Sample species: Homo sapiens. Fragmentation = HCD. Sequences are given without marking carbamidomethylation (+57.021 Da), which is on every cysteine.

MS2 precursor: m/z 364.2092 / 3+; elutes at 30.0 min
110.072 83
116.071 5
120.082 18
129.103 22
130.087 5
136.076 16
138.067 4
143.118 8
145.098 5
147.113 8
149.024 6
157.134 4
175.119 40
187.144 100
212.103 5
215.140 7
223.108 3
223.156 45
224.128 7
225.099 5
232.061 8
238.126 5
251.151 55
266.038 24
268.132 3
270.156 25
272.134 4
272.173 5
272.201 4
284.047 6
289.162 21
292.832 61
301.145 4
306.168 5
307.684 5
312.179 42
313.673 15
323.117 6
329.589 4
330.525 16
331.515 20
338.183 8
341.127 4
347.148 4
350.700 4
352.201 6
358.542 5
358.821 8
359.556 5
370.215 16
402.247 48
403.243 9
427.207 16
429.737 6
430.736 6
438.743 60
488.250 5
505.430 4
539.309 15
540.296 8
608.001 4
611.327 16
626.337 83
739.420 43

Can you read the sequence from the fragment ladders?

The precursor ion (m/z 364.2092, charge 3+) has a neutral mass of 1089.606 Da.

From the C-terminus, the y series, with water plus one proton (19.018) as its origin:
y1 175.119: +156.101 = R
y2 289.162: +114.043 = N
y3 402.247: +113.085 = L/I
y4 539.309: +137.062 = H
y5 626.337: +87.028 = S
y6 739.420: +113.083 = L/I
Beyond the last y ion, up to the whole peptide (MH+): 351.19 = a gap, not read here

b-ion series, N-terminus onward, starting at 1.007 (a proton):
b2 215.140: +214.133 = a gap that could be L/I + T
b3 352.201: +137.061 = H

That gives [gap 214.133]HLSHLNR; these steps do not settle the rest. Each L may be isoleucine.

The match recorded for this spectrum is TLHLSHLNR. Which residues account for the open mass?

214.133 = TL (calculated 214.132)
The whole peptide comes to 1089.604 Da, against 1089.606 measured.

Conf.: firm, 99%
Interpreted peaks: 175.119 -> y1 | 289.162 -> y2 | 402.247 -> y3 | 539.309 -> y4 | 270.156 -> y4++ | 626.337 -> y5 | 313.673 -> y5++ | 739.420 -> y6 | 370.215 -> y6++ | 438.743 -> y7++ | 292.832 -> y7+++ | 330.525 -> y8+++ | 215.140 -> b2 | 352.201 -> b3 | 272.134 -> y2-NH3 | 429.737 -> y7-H2O++ | 187.144 -> a2 | 223.156 -> int. LH-CO | 225.099 -> int. SH | 251.151 -> int. LH | 338.183 -> int. HLS | 110.072 -> imm(H)